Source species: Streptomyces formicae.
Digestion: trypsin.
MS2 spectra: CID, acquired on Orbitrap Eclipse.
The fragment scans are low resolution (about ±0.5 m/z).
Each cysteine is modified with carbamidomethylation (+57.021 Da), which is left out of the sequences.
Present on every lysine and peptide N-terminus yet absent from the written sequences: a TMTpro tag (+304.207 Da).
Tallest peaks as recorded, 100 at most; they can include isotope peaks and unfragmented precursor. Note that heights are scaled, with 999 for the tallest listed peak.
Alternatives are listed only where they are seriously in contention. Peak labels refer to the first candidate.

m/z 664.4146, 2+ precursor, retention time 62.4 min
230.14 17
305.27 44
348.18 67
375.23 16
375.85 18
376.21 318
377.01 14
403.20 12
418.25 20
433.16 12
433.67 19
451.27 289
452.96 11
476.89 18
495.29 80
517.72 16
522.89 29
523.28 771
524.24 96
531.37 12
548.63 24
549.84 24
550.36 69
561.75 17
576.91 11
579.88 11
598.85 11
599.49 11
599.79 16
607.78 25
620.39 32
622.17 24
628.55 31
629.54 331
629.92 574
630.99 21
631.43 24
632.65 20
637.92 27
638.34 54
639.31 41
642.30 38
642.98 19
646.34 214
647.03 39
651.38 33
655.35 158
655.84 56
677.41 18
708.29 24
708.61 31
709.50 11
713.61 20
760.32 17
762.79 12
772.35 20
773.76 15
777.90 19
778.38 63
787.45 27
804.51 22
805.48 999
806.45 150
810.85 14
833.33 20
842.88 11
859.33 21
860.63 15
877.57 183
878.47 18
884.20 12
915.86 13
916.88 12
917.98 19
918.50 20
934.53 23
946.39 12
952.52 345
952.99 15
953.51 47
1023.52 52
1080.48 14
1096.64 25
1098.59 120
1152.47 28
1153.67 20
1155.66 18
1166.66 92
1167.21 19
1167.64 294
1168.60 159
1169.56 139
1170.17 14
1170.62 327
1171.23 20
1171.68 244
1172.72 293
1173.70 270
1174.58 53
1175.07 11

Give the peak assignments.
y1 +K (451.27), y2 +V (550.36), y3 +T (651.38), y5 +PG (805.48), y6 +F (952.52), b1 +A (376.21), b2 +F (523.28), b3 +P (620.39), b5 +GT (778.38), b6 +V (877.57), y5-18 (787.45), y6-18 (934.53), a1 (348.18), a2 (495.29), p-18(2+) (655.35), b2 isotope (524.24), y5 isotope (806.45), b6 isotope (878.47)

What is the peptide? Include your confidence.
AFPGTVK 99%

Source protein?
UPF0182 protein KY5_5326 (KY5_5326, A0A291QFT9), residues 670 to 676 (other genes whose proteins hold it: 1).

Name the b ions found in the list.
b1, b2, b3, b5 and b6.